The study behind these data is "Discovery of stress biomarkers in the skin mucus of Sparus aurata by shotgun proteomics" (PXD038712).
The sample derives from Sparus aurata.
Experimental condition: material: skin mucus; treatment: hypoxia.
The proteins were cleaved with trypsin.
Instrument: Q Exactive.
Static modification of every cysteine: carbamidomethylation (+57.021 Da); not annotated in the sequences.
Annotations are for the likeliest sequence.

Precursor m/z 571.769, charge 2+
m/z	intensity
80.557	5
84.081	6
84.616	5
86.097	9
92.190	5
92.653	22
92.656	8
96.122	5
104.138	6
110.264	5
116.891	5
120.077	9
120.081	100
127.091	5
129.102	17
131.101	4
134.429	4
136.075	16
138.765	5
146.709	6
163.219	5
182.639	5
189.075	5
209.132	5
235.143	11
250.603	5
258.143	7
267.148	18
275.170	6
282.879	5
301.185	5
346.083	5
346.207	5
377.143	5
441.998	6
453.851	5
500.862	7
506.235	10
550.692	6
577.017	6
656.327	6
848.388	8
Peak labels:
- y2, 275.170
- y3, 346.207
- y4, 506.235
- y7, 848.388
- y1-18, 129.102
- y2-17, 258.143
- a2, 267.148
- int(FDN), 377.143
- immonium K-17, 84.081
- immonium L/I, 86.097
- immonium F, 120.081
Likeliest peptide: FFDNLCAQK, 99%
Mods: only the fixed ones; Elemental formula: C51H75N13O15S; Theoretical neutral mass: 1141.5226 Da; Intensity explained: 49%; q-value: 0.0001; Organism: Sparus aurata; Observed mass: 1141.523 Da; Order not fixed by the main ion series: D3-L5, Q8-K9